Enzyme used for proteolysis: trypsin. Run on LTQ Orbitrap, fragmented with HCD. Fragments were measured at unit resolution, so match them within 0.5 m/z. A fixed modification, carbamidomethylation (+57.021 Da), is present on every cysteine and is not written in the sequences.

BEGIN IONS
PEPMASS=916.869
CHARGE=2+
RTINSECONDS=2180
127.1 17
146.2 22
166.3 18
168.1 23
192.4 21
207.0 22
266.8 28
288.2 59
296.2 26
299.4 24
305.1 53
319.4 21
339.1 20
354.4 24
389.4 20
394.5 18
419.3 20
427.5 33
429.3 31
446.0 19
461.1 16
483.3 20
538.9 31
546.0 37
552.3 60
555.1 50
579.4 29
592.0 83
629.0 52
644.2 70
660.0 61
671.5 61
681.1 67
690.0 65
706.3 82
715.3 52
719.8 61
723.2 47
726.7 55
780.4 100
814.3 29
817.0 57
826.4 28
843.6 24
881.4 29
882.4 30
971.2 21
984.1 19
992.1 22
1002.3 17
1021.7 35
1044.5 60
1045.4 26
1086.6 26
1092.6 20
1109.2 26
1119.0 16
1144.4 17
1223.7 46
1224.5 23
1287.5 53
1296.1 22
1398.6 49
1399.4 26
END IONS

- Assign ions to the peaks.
  579.4 y4, 723.2 y6, 780.4 y7, 881.4 y8, 1044.5 y9, 1287.5 y11, 644.2 y11 2+, 305.1 b3, 546.0 b5, 660.0 b6, 1045.4 y9 isotope

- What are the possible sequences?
  CSGLQNEYTGSGPM(ox)CR (confidence 0.99)

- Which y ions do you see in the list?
  y4, y6, y7, y8, y9 and y11.

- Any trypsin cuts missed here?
  The peptide contains none.